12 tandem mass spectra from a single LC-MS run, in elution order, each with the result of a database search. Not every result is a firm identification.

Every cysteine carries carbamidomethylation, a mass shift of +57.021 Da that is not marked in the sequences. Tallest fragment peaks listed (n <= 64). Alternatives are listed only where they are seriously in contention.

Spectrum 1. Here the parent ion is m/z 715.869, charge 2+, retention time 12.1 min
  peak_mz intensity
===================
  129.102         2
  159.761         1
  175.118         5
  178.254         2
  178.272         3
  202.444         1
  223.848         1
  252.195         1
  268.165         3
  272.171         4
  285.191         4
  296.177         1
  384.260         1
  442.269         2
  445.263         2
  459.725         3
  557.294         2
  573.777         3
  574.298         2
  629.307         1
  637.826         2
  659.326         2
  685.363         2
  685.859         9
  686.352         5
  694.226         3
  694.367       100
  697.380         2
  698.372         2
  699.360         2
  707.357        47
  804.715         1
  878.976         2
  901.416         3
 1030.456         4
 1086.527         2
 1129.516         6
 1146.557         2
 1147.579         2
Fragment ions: 175.118 (y1 +R), 445.263 (y3 +NR), 574.298 (y4 +E), 459.725 (y7²⁺ +NTE), 1146.557 (y9 +VE), 573.777 (y9²⁺), 637.826 (y10²⁺ +K), 285.191 (b2 +[Carbamyl]-IK), 384.260 (b3 +V), 901.416 (y7-NH3), 1030.456 (y8-NH3), 1129.516 (y9-NH3), 629.307 (y10-NH3²⁺), 268.165 (b2-NH3), 129.102 (a1), 707.357 (parent-NH3²⁺)
Candidates:
1. [Carbamyl]-IKVENTEENRR - 65%
2. IK[Carbamyl]VENTEENRR - 20%
The peaks do not settle the modification site.
Protein's organism: Mus musculus

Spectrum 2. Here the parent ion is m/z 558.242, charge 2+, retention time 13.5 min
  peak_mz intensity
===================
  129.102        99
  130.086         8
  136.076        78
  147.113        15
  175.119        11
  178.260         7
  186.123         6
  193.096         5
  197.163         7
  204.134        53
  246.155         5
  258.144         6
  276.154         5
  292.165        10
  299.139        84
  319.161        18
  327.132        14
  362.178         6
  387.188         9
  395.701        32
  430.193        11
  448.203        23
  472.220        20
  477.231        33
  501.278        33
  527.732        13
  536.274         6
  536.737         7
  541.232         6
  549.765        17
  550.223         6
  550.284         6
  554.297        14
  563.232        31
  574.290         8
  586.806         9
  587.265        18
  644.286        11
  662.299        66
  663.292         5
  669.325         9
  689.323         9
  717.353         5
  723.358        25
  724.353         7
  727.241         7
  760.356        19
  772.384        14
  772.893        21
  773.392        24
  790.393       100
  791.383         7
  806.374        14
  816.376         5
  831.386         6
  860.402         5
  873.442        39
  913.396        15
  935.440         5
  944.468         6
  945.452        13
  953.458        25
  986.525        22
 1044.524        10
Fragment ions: 147.113 (y1 +K), 276.154 (y2 +E), 806.374 (y6), 472.220 (y7²⁺ +H), 727.241 (b5), 129.102 (y1-H2O), 130.086 (y1-NH3), 258.144 (y2-H2O)
Candidates:
1. [Carbamyl]-EHCEQLEK - 30%
2. something unlisted - 70%

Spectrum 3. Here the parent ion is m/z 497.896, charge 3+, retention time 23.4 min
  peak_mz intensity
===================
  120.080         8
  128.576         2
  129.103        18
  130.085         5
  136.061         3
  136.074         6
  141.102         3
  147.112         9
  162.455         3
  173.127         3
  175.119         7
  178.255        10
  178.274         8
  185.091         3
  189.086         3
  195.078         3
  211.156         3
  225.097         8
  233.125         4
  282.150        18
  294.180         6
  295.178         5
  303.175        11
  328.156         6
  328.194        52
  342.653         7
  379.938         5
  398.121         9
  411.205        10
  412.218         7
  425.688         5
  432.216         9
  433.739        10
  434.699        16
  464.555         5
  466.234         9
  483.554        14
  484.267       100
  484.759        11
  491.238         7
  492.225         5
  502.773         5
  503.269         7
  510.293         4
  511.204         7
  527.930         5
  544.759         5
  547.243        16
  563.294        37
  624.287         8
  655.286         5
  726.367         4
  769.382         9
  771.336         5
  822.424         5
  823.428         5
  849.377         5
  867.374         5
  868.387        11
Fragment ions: 175.119 (y1 +R), 303.175 (y3 +GA), 432.216 (y4 +E), 547.243 (y5 +D), 342.653 (y6²⁺ +H), 771.336 (y7 +S), 868.387 (y8 +P), 434.699 (y8²⁺), 491.238 (y9²⁺ +L), 411.205 (y11³⁺ +HI), 398.121 (b3 +[Carbamyl]-GCH), 511.204 (b4 +I), 624.287 (b5 +L), 425.688 (y8-H2O²⁺)
Candidates:
1. [Carbamyl]-GCHILPSHDEGAR - 75%
2. something unlisted - 25%

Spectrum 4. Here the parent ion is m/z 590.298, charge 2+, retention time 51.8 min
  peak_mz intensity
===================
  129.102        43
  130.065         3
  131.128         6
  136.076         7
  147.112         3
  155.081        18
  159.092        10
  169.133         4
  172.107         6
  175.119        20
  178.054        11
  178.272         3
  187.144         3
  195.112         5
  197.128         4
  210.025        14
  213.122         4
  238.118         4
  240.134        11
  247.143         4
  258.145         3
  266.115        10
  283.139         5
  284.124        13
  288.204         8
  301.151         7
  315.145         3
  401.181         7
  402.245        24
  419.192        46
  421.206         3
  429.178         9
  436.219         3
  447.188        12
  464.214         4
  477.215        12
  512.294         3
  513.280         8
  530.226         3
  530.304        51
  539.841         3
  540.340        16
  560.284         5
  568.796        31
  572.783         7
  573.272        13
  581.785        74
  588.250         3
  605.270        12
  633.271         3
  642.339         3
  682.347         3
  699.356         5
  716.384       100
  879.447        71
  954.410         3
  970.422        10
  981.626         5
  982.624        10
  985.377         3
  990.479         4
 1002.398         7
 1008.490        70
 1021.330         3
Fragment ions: 175.119 (y1 +R), 288.204 (y2 +L), 402.245 (y3 +N), 530.304 (y4 +Q), 716.384 (y5 +W), 879.447 (y6 +Y), 1008.490 (y7 +E), 172.107 (b1 +[Carbamyl]-K), 301.151 (b2 +E), 464.214 (b3 +Y), 512.294 (y4-H2O), 513.280 (y4-NH3), 699.356 (y5-NH3), 990.479 (y7-H2O), 283.139 (b2-H2O), 284.124 (b2-NH3), 447.188 (b3-NH3), 633.271 (b4-NH3), 436.219 (a3), 581.785 (parent-NH3²⁺), 315.145 (internal-WQ), 136.076 (imm(Y)), 159.092 (imm(W))
Candidates:
1. [Carbamyl]-KEYWQNLR - 85%
2. something unlisted - 15%
PTMs: carbamylation on the N-terminus
Molecular formula: C53H78N16O15
Protein's organism: Mus musculus

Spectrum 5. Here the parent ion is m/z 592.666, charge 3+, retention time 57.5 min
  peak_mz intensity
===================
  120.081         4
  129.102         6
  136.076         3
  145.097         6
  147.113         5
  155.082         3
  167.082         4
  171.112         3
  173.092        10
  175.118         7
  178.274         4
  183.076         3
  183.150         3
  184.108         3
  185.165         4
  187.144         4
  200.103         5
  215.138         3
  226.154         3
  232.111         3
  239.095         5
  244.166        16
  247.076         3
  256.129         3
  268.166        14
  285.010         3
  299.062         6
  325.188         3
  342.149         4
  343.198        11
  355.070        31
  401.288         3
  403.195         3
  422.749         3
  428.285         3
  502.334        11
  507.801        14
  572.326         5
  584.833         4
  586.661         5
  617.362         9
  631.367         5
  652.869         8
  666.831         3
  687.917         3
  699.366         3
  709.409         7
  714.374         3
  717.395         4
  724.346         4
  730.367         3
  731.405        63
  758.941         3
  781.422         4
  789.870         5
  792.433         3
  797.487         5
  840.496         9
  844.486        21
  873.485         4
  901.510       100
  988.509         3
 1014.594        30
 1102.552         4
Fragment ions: 147.113 (y1 +K), 244.166 (y2 +P), 840.496 (y8), 652.869 (y12²⁺), 709.409 (y13²⁺ +I), 758.941 (y14²⁺ +V), 129.102 (y1-H2O), 226.154 (y2-H2O), 342.149 (b3-NH3), 781.422 (b7-H2O), 232.111 (a2), 586.661 (parent-H2O³⁺)
Candidates:
1. QMVIDVLHPGK[Carbamyl]ATVPK - 35%
2. something unlisted - 65%

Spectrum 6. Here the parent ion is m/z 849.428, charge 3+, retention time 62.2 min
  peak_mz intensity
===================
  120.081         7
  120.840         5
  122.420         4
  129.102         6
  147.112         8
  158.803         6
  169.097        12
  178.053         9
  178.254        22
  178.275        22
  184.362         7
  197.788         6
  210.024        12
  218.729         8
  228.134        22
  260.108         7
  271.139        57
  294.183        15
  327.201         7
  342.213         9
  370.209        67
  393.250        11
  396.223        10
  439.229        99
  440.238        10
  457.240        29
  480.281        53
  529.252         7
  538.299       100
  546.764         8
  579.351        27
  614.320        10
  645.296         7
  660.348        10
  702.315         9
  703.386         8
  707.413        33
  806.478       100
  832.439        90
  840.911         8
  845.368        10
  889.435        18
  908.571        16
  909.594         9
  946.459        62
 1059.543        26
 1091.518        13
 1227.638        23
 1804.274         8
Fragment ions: 889.435 (y9), 946.459 (y10 +G), 1059.543 (y11 +I), 1227.638 (y13 +PA), 614.320 (y13²⁺), 260.108 (b2 +MQ), 645.296 (b5 +EKQ), 845.368 (b7 +EA), 1091.518 (b9 +FV), 120.081 (imm(F))
Candidates:
1. MQEKQEAFVLNPAIGPEGLSGSSR picked at isotope +1 - 90%
PTMs: none
Molecular formula: C109H177N31O37S
Protein's organism: Mus musculus

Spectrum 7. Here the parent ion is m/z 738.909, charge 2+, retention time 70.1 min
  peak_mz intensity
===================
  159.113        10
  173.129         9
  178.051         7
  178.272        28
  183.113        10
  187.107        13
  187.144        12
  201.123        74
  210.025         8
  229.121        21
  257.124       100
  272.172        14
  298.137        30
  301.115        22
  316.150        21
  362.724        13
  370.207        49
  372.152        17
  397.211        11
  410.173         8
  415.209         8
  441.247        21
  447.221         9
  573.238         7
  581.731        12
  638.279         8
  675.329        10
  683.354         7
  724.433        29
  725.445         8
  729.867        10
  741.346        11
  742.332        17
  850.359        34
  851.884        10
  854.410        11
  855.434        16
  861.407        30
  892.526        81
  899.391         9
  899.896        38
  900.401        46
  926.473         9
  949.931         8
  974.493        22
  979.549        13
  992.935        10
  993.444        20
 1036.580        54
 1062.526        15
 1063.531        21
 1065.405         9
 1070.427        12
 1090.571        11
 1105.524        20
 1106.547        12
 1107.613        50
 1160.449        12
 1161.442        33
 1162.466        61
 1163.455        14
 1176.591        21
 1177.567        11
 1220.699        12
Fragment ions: 724.433 (y6), 892.526 (y8 +PA), 979.549 (y9 +S), 1036.580 (y10 +G), 1107.613 (y11 +A), 1220.699 (y12 +I), 257.124 (b3 +[Carbamyl]-GGV), 370.207 (b4 +I), 441.247 (b5 +A), 1090.571 (y11-NH3)
Candidates:
1. [Carbamyl]-GGVIAGSPAPPELIR - 35%
2. something unlisted - 65%

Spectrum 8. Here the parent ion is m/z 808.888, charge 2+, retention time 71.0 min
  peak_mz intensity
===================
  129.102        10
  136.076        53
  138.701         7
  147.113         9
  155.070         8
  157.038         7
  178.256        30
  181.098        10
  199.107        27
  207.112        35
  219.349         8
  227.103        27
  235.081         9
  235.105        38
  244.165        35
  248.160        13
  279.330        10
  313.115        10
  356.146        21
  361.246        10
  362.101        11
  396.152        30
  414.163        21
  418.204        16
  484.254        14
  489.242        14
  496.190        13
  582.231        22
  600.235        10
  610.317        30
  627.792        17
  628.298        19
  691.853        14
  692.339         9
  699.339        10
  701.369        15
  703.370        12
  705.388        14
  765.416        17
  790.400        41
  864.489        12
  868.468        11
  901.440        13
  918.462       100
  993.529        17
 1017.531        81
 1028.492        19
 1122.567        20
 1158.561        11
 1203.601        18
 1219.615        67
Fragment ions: 418.204 (y3 +NER), 489.242 (y4 +A), 703.370 (y6 +TI), 790.400 (y7 +S), 918.462 (y8 +Q), 1017.531 (y9 +V), 1203.601 (y10 +W), 701.369 (y12²⁺ +PT), 313.115 (b3 +[Carbamyl]-GDP), 414.163 (b4 +T), 600.235 (b5 +W), 901.440 (y8-NH3), 396.152 (b4-H2O), 582.231 (b5-H2O), 484.254 (internal-PTWV)
Candidates:
1. [Carbamyl]-GDPTWVQSTIANER - 85%
2. something unlisted - 15%
PTMs: carbamylation on the N-terminus
Molecular formula: C68H105N21O25
Protein's organism: Mus musculus

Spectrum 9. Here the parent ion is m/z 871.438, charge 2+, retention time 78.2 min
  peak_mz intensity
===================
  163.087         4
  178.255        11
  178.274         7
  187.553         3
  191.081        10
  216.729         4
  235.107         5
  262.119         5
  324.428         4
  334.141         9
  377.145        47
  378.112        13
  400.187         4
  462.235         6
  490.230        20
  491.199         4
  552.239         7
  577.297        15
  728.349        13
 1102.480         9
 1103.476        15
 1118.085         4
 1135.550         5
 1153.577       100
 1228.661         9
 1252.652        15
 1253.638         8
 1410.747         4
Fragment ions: 728.349 (y6), 1153.577 (y10), 577.297 (y10²⁺), 1252.652 (y11 +V), 191.081 (b1 +[Carbamyl]-F), 262.119 (b2 +A), 377.145 (b3 +D), 490.230 (b4 +I), 163.087 (a1), 462.235 (a4)
Candidates:
1. [Carbamyl]-FADIVPTNLPHMTSR - 40%
2. something unlisted - 60%

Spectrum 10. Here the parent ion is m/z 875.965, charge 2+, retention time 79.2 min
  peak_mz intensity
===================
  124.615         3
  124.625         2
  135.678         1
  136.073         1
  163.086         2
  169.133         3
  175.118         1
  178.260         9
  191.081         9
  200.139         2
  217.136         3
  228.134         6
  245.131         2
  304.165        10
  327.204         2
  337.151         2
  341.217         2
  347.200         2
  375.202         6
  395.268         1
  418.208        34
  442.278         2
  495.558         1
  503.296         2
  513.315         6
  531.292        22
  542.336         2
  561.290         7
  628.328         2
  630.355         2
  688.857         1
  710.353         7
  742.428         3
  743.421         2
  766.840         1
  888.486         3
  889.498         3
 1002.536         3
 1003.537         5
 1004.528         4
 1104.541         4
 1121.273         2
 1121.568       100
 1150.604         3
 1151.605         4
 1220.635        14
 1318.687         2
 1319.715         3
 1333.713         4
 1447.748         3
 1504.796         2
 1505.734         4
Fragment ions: 175.118 (y1 +R), 347.200 (y3 +AT), 710.353 (y6 +PHE), 1121.568 (y10), 561.290 (y10²⁺), 1220.635 (y11 +V), 1333.713 (y12 +L), 1447.748 (y13 +N), 191.081 (b1 +[Carbamyl]-F), 304.165 (b2 +I), 418.208 (b3 +N), 531.292 (b4 +L), 630.355 (b5 +V), 1104.541 (y10-NH3), 163.086 (a1), 503.296 (a4), 200.139 (internal-IN-CO), 228.134 (internal-IN), 327.204 (internal-NLV), 341.217 (internal-INL)
Candidates:
1. [Carbamyl]-FINLVPSNLPHEATR - 90%
PTMs: carbamylation on the N-terminus
Molecular formula: C78H123N23O23
Protein's organism: Mus musculus

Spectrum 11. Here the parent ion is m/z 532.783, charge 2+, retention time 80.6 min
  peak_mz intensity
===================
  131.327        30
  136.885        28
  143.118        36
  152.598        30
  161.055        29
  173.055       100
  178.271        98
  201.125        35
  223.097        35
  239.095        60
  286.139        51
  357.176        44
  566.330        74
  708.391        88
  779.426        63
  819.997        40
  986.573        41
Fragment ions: 708.391 (y6), 779.426 (y7 +A), 173.055 (b1 +[Carbamyl]-E), 286.139 (b2 +L), 357.176 (b3 +A)
Candidates:
1. [Carbamyl]-ELAFLEATK - 40%
2. something unlisted - 60%

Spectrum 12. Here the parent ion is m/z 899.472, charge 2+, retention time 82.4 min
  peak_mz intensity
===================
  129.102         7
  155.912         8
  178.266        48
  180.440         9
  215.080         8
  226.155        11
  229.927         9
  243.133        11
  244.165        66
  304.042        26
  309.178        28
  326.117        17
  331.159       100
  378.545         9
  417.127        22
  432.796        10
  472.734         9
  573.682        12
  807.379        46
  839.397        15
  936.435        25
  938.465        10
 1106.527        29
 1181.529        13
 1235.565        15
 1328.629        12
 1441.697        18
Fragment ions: none made
Candidates: no confident match

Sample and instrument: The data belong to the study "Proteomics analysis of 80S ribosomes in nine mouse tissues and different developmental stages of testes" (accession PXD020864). The specimen is from Mus musculus. Proteolytic enzyme: trypsin. Fragmentation was carried out by HCD, with Orbitrap Fusion Lumos as the instrument.